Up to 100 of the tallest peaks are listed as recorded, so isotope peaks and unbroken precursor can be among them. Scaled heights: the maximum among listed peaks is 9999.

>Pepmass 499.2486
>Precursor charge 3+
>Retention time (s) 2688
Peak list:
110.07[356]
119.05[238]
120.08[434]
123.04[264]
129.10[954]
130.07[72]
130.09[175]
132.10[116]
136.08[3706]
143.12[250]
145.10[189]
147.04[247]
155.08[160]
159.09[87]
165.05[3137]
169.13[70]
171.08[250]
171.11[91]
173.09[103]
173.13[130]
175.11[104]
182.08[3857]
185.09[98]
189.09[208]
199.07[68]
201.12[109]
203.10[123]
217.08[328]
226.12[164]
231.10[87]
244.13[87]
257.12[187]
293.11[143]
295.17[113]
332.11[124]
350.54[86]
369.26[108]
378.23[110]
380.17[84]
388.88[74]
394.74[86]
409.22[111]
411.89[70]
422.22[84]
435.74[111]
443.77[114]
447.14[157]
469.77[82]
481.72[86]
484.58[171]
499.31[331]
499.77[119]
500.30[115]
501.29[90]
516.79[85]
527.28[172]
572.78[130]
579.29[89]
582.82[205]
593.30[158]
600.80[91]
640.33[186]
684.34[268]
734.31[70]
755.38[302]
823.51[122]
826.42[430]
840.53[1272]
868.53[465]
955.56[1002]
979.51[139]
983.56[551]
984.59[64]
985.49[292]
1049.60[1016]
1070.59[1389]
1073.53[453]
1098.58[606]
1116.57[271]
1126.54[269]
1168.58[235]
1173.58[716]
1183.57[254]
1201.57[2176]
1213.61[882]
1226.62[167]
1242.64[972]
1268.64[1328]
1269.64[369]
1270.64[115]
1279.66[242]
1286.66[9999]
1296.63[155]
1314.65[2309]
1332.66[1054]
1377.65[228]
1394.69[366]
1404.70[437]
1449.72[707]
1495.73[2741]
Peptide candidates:
- TDDDRRWKAGLY (99%)
Mods: none | Molecular formula: C65H98N20O21 | Share of listed intensity explained: 55% | Bonds covered: 8 of 11 | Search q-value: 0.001 | Protein's organism: Homo sapiens | Measured neutral mass: 1494.724 Da | Order not fixed by the main ion series: W7-A9
Peaks accounted for: imm. Y at 136.08, imm. W at 159.09, y1 at 182.08, a2 at 189.09, b2-H2O at 199.07, b2 at 217.08, b5-H2O++ at 293.11, y2 at 295.17, b3 at 332.11, b6++ at 380.17, y9+++ at 388.88, b4 at 447.14, y8-NH3++ at 516.79, b9++ at 572.78, y9++ at 582.82, y10++ at 640.33, y8 at 1049.60, b9-H2O at 1126.54, a10 at 1173.58, b10-H2O at 1183.57, b10 at 1201.57, y10 at 1279.66, a11 at 1286.66, b11 at 1314.65, y11-NH3 at 1377.65, y11 at 1394.69, precursor at 1495.73

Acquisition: Species: Homo sapiens. The sample: extract: MHC class I immunoprecipitated peptides. The workflow contained no protease digestion step. The data come from orbitrap.